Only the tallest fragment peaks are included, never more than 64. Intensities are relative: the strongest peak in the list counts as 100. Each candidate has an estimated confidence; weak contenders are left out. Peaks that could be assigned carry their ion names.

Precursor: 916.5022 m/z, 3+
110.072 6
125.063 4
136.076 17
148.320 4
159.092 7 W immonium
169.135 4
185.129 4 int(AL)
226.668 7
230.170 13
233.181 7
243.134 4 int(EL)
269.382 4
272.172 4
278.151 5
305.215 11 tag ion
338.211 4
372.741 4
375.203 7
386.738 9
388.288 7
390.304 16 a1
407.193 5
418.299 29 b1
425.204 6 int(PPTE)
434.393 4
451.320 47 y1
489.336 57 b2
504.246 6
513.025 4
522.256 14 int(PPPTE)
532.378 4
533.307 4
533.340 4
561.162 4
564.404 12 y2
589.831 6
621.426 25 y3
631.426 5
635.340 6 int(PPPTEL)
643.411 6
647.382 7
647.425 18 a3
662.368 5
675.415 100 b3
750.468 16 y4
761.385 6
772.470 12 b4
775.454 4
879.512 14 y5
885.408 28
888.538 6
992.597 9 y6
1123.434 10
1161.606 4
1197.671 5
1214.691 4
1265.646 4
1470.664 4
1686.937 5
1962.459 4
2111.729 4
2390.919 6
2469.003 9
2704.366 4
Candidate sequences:
1) [TMTpro]-IAWPPPTELGSSGSALEEGIK[TMTpro]: 99%
Elemental formula: C112[13C]14H201N25[15N]4O38
Monoisotopic mass: 2746.5038 Da
Precursor mass error: -6.9 ppm
Matched intensity: 60%
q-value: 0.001
Protein match: LIM domain and actin-binding protein 1 (LIMA1, Q9UHB6)
Neutral mass: 2746.485 Da
Order taken from the database: P5-A15

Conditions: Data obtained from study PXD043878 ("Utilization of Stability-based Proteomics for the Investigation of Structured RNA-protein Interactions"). The material is from Homo sapiens. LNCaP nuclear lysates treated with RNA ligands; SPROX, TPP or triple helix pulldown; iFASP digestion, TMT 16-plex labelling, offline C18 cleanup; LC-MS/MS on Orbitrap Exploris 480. Conditions of this sample: strain: LNCaP; material: nuclear lysate. The digesting enzyme was trypsin. MS2 spectra: HCD, acquired on Orbitrap Exploris 480.